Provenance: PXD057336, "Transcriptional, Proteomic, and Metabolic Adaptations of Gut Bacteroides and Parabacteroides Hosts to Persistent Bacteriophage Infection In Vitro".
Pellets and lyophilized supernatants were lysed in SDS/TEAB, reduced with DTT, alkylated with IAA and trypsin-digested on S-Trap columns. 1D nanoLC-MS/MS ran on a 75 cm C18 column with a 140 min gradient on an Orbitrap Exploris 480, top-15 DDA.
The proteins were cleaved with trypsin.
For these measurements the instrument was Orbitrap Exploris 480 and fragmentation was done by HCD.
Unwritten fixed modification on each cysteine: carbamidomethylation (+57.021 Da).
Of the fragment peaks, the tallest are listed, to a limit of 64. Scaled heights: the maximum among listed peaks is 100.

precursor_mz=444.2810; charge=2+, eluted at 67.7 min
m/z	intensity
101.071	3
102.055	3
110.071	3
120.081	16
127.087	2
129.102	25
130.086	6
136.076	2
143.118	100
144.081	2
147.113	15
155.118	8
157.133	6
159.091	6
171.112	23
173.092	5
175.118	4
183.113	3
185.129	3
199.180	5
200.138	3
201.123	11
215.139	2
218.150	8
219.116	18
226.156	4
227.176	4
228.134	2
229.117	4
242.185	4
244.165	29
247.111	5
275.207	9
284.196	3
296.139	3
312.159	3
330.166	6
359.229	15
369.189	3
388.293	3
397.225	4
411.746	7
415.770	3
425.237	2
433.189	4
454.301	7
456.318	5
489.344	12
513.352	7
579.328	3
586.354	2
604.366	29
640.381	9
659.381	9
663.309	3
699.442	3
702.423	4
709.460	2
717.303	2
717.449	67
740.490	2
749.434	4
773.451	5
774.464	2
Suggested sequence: GILDTLKK
Estimated probability: 99%
PTMs: none | Formula: C40H74N10O12 | Theoretical neutral mass: 886.5488 Da | Precursor error: -1.5 ppm | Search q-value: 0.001 | Residues the ladder does not order: none
Fragment assignments:
147.113 y1 +K
275.207 y2 +K
388.293 y3 +L
489.344 y4 +T
604.366 y5 +D
717.449 y6 +L
359.229 y6++
415.770 y7++ +I
171.112 b2 +GI
284.196 b3 +L
129.102 y1-H2O
130.086 y1-NH3
586.354 y5-H2O
699.442 y6-H2O
143.118 a2
199.180 int. IL-CO
201.123 int. LD-CO
215.139 int. TL
227.176 int. IL
229.117 int. LD
242.185 int. LK
330.166 int. LDT